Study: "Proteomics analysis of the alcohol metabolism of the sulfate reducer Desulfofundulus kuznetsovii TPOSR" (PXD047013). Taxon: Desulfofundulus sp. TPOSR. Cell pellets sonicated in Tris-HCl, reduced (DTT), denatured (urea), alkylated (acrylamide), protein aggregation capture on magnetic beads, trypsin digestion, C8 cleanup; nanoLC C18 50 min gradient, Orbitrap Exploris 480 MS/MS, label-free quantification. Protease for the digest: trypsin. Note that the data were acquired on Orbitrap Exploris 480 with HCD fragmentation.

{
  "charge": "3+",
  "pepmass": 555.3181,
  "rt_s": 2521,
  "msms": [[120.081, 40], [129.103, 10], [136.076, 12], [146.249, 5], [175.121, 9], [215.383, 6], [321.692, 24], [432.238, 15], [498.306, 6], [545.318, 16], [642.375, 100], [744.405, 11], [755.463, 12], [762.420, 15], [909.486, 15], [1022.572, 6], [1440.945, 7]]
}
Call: KAAAGVYTFLPLAWR, almost certain
Elemental formula: C81H122N20O18
Monoisotopic mass: 1662.9246 Da
Precursor mass error: +4.7 ppm
Explained intensity: 91%
Cleavages seen: 7 of 14
Measured neutral mass: 1662.932 Da
Peak annotations: immonium F = 120.081 | immonium Y = 136.076 | y1+ = 175.121 | y5++ = 321.692 | y3+ = 432.238 | b6+ = 498.306 | y4+ = 545.318 | y5+ = 642.375 | b8-H2O+ = 744.405 | y6+ = 755.463 | b8+ = 762.420 | b9+ = 909.486 | b10+ = 1022.572